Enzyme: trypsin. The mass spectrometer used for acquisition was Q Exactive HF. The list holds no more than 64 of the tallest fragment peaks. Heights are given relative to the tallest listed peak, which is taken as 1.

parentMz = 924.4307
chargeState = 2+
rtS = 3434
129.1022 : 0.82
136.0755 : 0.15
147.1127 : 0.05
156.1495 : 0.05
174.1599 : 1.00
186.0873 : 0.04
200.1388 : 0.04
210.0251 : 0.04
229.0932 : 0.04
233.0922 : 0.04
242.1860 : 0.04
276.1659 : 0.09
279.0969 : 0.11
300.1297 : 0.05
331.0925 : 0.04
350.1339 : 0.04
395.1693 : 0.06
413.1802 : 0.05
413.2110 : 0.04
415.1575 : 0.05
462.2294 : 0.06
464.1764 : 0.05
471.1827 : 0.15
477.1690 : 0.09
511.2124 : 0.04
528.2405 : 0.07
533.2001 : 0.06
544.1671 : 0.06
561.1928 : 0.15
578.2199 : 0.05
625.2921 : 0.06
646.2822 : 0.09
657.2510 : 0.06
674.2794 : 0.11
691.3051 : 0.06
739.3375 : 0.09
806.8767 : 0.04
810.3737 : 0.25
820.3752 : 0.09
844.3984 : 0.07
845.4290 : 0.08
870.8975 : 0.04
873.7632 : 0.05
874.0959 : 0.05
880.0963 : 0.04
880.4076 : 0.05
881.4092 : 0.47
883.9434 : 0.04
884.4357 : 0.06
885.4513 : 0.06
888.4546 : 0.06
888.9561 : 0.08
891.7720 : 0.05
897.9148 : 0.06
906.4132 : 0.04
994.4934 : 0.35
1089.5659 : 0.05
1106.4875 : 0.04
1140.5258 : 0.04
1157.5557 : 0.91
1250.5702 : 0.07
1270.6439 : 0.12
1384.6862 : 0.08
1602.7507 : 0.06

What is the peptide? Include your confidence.
  YDANNIYLAANYGETR (confidence 99%)

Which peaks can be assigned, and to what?
276.17 y(2) | 462.23 y(4) | 625.29 y(5) | 739.34 y(6) | 810.37 y(7) | 881.41 y(8) | 994.49 y(9) | 1157.56 y(10) | 1270.64 y(11) | 1384.69 y(12) | 279.10 b(2) | 350.13 b(3) | 464.18 b(4) | 578.22 b(5) | 691.31 b(6) | 1140.53 y(10)-NH3 | 561.19 b(5)-NH3 | 674.28 b(6)-NH3 | 186.09 AN internal | 229.09 NN internal | 300.13 ANN internal | 413.21 ANNI internal | 415.16 DANN internal | 136.08 imm(Y)

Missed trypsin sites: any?
Missed cleavages: none.

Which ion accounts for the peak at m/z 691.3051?
That's b(6) at m/z 691.3051, in other words the first 6 residues (YDANNI), charge 1+.

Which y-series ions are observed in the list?
y2, y4, y5, y6, y7, y8, y9, y10, y11 and y12.

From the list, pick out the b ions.
b2, b3, b4, b5 and b6.